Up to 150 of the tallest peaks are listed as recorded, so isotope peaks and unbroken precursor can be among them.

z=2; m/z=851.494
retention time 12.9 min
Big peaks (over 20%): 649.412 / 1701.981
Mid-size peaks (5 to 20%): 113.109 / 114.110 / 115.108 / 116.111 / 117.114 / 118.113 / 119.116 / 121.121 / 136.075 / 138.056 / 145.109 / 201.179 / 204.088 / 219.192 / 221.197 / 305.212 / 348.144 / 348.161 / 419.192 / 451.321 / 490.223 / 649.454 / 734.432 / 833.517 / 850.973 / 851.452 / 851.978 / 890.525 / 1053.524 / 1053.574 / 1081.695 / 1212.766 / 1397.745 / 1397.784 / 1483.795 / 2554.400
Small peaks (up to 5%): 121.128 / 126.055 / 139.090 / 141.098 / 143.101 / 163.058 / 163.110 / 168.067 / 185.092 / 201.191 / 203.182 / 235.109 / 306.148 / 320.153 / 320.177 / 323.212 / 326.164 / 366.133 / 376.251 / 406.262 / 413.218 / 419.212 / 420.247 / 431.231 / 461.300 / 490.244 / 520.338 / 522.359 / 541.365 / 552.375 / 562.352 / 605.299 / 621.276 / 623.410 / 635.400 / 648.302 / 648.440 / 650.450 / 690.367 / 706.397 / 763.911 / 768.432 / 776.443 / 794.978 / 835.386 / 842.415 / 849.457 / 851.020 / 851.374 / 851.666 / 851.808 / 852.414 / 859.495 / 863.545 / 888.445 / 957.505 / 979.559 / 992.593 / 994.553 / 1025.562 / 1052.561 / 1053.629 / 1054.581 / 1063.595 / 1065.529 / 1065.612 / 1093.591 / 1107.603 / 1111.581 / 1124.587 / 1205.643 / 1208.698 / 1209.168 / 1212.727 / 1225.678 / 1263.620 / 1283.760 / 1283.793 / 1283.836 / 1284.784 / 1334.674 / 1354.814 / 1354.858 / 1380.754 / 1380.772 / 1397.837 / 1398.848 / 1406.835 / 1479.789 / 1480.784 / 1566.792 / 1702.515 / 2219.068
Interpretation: [Acetyl]-AAYAAMK[iTRAQ8plex]PTK[iTRAQ8plex]
Reliability: 99%
Alternatives: none found
PTMs: acetylation on the N-terminus, an iTRAQ 8-plex tag on K7 and an iTRAQ 8-plex tag on K10
Formula: C63[13C]14H128N18[15N]2O20S
Backbone bonds with an ion: 9 of 9
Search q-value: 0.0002
Protein: Small ribosomal subunit protein uS10 domain-containing protein (Ahy_A02g009160, A0A445EG00)
Position in protein: 2-11
Order not shown by the fragments: none
Fragment ions: 1701.981 [prec], 649.412 [y3], 419.192 [b4], 116.111 [tag reporter], 490.223 [b5], 115.108 [tag reporter], 1053.574 [b7], 121.121 [tag reporter], 118.113 [tag reporter], 348.161 [b3], 451.321 [y1], 136.075 [imm(Y)], 117.114 [tag reporter], 119.116 [tag reporter], 1212.766 [y5], 305.212 [cleaved tag], 114.110 [tag reporter], 113.109 [tag reporter], 1283.793 [y6], 1054.581 [b7+i], 185.092 [b2], 794.978 [y9^2], 621.276 [b6], 552.375 [y2], 1354.814 [y7], 306.148 [internal-AYA]

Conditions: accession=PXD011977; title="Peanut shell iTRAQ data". Sample from Arachis hypogaea. Experimental condition: run type: fraction series; material: shell; extract: high-pH reversed-phase peptide fraction; itraq channels: mixed treatment conditions. Digestion protease: trypsin. Instrument of acquisition: TripleTOF 5600.